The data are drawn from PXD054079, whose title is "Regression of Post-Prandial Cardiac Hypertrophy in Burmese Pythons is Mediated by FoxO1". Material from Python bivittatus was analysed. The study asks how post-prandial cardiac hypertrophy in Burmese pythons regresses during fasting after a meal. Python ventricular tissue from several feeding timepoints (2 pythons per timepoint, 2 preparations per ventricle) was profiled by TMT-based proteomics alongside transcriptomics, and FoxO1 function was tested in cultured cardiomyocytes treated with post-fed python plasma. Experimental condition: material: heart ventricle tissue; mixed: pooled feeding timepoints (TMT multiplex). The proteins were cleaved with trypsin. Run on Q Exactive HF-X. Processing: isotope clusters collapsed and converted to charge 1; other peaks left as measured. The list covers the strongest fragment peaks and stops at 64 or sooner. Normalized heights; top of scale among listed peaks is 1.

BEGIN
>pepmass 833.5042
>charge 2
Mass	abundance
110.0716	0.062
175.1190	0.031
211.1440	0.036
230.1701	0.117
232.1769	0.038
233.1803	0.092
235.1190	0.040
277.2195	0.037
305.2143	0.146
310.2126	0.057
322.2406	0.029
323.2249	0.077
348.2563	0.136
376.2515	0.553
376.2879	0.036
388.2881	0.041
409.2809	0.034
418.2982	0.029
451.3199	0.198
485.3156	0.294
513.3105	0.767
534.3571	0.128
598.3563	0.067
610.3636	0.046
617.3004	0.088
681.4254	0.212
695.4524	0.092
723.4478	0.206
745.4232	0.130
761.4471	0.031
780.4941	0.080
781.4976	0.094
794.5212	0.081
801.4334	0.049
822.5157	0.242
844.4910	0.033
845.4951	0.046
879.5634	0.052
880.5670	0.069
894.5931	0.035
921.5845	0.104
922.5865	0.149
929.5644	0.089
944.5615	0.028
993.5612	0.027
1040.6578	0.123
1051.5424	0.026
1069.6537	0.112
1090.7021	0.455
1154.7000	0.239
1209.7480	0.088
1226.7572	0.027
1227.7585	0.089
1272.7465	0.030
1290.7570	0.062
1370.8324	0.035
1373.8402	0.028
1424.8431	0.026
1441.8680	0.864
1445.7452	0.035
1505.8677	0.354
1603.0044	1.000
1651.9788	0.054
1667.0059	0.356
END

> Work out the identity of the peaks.
451.32: y1; 598.36: y2; 745.42: y3; 844.49: y4; 1290.76: y8; 376.25: b1; 513.31: b2; 610.36: b3; 723.45: b4; 822.52: b5; 921.58: b6; 534.36: y2-64; 681.43: y3-64; 780.49: y4-64; 879.56: y5-64; 1226.76: y8-64; 348.26: a1; 485.32: a2; 695.45: a4; 794.52: a5; 310.21: int(PIV); 409.28: int(PIVV); 110.07: imm H; 305.21: cleaved tag

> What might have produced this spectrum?
* [TMTpro]-AHPIVVFM[Oxidation]K[TMTpro], 99%

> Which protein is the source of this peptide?
Glutaredoxin-related protein 5, mitochondrial (GLRX5, A0A9F2NVI1), residues 52 to 60.

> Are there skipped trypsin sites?
There are none.